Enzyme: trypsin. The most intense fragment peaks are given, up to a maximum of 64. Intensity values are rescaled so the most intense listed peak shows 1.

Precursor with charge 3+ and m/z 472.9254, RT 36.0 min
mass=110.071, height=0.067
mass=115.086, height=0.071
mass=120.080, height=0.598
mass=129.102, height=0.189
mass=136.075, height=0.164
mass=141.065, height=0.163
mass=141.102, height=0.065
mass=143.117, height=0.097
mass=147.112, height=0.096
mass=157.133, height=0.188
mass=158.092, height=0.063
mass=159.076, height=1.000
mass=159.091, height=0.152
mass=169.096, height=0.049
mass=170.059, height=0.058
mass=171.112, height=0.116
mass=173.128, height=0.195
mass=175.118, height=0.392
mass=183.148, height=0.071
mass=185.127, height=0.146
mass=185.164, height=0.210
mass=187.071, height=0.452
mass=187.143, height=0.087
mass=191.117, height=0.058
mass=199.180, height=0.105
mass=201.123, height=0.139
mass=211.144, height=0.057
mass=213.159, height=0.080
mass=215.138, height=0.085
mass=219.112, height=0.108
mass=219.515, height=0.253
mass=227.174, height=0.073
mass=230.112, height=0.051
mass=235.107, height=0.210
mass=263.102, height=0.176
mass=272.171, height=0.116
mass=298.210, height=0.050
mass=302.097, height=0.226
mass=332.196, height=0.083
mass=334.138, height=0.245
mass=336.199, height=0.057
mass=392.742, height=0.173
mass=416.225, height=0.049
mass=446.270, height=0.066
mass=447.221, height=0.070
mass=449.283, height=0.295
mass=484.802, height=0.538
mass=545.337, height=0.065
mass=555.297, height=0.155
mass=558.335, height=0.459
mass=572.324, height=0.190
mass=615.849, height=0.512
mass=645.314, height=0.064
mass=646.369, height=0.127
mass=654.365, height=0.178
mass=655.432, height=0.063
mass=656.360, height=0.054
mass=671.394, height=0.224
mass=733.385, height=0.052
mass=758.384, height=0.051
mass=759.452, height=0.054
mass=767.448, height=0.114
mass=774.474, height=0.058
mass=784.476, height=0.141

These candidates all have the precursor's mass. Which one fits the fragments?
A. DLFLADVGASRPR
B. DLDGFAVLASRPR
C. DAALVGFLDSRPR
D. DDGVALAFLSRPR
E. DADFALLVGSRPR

E: DADFALLVGSRPR. Series b and y, matched ions: 2 for A, 2 for B, 4 for C, 2 for D and 13 for E.

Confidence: very high
Labelled peaks: {"a2": 159.08, "Imm-F": 120.08, "y9++": 484.80, "y11++": 615.85, "y10++": 558.34, "b2": 187.07, "y1": 175.12, "y8++": 449.28, "ADF internal": 334.14, "b3": 302.10, "y6": 671.39, "LV-CO internal": 185.16, "DF-CO internal": 235.11, "y5": 572.32, "AL-CO internal": 157.13, "y6-NH3": 654.37, "DF internal": 263.10, "y7++": 392.74, "y5-NH3": 555.30, "AL internal": 185.13, "y7": 784.48, "y2": 272.17, "y7-NH3": 767.45, "FA internal": 219.11, "LL-CO internal": 199.18, "FAL internal": 332.20, "LV internal": 213.16, "LL internal": 227.17, "DFAL internal": 447.22, "y1-NH3": 158.09, "FA-CO internal": 191.12, "y6++": 336.20, "ALL internal": 298.21}